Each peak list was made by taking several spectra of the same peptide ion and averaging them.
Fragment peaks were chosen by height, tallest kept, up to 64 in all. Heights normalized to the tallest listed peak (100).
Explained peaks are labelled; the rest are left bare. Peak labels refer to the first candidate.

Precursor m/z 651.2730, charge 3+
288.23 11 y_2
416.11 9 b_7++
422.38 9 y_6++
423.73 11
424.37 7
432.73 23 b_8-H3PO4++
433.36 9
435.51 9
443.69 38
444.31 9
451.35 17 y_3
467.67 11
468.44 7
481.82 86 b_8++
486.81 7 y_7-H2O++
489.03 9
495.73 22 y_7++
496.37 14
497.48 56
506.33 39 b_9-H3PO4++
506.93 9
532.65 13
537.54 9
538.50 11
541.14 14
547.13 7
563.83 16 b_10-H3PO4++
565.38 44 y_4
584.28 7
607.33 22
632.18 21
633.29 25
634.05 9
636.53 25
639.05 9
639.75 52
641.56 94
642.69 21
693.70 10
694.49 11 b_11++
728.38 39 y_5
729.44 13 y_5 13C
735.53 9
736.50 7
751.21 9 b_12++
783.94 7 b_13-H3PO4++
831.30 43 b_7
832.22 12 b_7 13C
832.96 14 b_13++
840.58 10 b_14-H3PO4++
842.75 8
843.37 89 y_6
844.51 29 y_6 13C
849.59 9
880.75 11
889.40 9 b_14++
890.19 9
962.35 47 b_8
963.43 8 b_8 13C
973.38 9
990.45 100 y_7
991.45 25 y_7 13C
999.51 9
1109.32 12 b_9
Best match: KSS[Phospho]YGNNMFDYNYLR
Reliability: uncertain, 50%
Other possibilities: KS[Phospho]SYGNNMFDYNYLR (uncertain, 45%)
Same sequence; the site is what is uncertain.

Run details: Material from Plasmodium falciparum was analysed. Fragmentation | CID. The fragment scans are low resolution (about ±0.5 m/z).